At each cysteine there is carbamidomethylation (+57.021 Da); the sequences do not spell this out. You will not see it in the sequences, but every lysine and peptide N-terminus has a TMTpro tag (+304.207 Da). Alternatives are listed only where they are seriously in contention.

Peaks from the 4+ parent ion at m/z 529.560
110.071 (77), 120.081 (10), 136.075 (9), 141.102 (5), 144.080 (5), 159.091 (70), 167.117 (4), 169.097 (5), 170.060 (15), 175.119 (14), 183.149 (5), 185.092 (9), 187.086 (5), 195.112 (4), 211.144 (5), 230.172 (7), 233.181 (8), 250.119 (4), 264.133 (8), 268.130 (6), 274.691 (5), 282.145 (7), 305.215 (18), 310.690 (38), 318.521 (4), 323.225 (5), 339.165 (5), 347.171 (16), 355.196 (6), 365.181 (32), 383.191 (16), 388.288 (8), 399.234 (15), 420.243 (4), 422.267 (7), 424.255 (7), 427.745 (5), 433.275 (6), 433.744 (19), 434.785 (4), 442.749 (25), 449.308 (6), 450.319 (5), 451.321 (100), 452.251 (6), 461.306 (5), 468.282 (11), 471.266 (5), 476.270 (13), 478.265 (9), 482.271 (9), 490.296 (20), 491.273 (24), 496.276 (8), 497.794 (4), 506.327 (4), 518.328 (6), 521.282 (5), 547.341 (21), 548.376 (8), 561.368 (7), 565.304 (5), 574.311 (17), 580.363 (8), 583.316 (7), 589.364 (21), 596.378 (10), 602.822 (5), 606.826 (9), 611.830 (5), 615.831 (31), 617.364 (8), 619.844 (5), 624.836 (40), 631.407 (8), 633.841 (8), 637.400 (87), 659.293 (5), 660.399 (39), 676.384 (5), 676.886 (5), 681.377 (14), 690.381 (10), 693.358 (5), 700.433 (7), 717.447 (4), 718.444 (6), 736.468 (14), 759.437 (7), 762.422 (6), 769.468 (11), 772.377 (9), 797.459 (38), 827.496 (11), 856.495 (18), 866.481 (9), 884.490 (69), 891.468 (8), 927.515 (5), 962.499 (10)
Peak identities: 451.32 = y1; 637.40 = y2; 736.47 = y3; 433.28 = b2; 490.30 = b3; 589.36 = b4; 660.40 = b5; 797.46 = b6; 399.23 = b6++; 884.49 = b7; 442.75 = b7++; 491.27 = b8++; 583.32 = b10++; 633.84 = b11++; 690.38 = b12++; 310.69 = y2-NH3++; 866.48 = b7-H2O; 433.74 = b7-H2O++; 482.27 = b8-H2O++; 574.31 = b10-H2O++; 624.84 = b11-H2O++; 681.38 = b12-H2O++; 561.37 = a4; 769.47 = a6; 856.50 = a7; 167.12 = internal PP-CO; 185.09 = internal SP; 195.11 = internal PP; 264.13 = internal SPP-H2O; 282.15 = internal SPP; 383.19 = internal PPST; 496.28 = internal PPSTL; 110.07 = imm(H); 159.09 = imm(W); 305.22 = cleaved tag
Best match: GAGVAHSPPSTLVWK [high]
Monoisotopic mass: 2114.2134 Da | Intensity explained: 64% | Backbone bonds with an ion: 12 of 14 | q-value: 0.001 | Protein: Lamin-B2 (LMNB2, Q03252) | Position in protein: 535-549 | Organism: Homo sapiens | Termini: one end was not made by the enzyme | Order taken from the database: G1-A2, P9-S10

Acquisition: The sample is from Homo sapiens. Conditions of this sample: material: cells. The protein sample was treated with trypsin for digestion. How were the ions fragmented? By HCD.